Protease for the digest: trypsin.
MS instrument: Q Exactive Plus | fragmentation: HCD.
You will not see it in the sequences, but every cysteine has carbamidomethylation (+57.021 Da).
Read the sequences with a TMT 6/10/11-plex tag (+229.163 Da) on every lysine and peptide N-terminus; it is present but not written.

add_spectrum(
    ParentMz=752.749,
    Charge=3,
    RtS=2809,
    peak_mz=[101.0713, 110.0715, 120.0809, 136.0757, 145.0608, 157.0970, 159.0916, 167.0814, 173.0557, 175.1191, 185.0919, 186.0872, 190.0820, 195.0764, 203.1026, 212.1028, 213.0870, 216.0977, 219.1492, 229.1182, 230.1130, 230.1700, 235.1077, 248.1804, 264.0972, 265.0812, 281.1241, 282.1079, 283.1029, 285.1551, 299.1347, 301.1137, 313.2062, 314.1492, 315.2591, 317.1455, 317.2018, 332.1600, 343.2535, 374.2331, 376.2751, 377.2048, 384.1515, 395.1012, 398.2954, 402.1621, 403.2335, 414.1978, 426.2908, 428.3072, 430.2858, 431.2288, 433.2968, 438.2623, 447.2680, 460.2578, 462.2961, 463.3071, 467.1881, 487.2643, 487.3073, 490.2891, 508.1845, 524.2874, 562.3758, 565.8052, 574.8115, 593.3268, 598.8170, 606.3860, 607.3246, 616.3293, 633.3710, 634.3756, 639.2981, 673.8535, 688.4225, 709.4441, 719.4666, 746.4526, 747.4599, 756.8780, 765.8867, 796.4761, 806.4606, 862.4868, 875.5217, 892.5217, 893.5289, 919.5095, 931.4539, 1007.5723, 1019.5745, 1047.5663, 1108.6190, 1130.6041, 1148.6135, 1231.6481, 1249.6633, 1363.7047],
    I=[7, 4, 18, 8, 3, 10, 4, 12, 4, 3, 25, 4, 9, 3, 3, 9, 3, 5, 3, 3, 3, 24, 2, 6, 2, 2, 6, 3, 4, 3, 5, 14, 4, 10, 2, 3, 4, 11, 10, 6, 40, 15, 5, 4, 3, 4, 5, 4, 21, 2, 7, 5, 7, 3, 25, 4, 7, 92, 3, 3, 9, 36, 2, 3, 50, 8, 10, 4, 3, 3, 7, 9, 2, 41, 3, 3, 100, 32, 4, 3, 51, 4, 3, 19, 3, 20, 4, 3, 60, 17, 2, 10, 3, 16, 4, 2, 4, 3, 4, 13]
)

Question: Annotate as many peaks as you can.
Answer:
ion	m/z
y(1) +K	376.28
y(2) +S	463.31
y(3) +V	562.38
y(4) +F	709.44
y(5) +S	796.48
y(6) +P	893.53
y(6)++	447.27
y(7) +N	1007.57
y(8) +T	1108.62
b(1) +S	317.20
b(2) +L	430.29
b(3) +G	487.31
b(4) +F	634.38
b(5) +L	747.46
b(6) +D	862.49
b(7) +G	919.51
b(8) +Q	1047.57
b(9) +T	1148.61
b(10) +T	1249.66
b(11) +N	1363.70
y(6)-H2O	875.52
y(6)-H2O++	438.26
b(9)-H2O	1130.60
b(10)-H2O	1231.65
a(5)	719.47
a(8)	1019.57
int. DG-CO	145.06
int. PS-CO	157.10
int. PS-H2O	167.08
int. DG	173.06
int. PS	185.09
int. GQ	186.09
int. TT	203.10
int. NP	212.10
int. TN	216.10
int. LD	229.12
int. QT	230.11
int. SF	235.11
int. NPS-H2O	281.12
int. NPS	299.13
int. DGQ	301.11
int. PSF-H2O	314.15
int. TTN	317.15
int. PSF	332.16
int. DGQT	402.16
int. LDGQ	414.20
int. PSFV	431.23
Imm-Q	101.07
Imm-F	120.08
cleaved tag	230.17

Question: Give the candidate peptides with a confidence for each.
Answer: SLGFLDGQTTNPSFVSK (confident, 99%)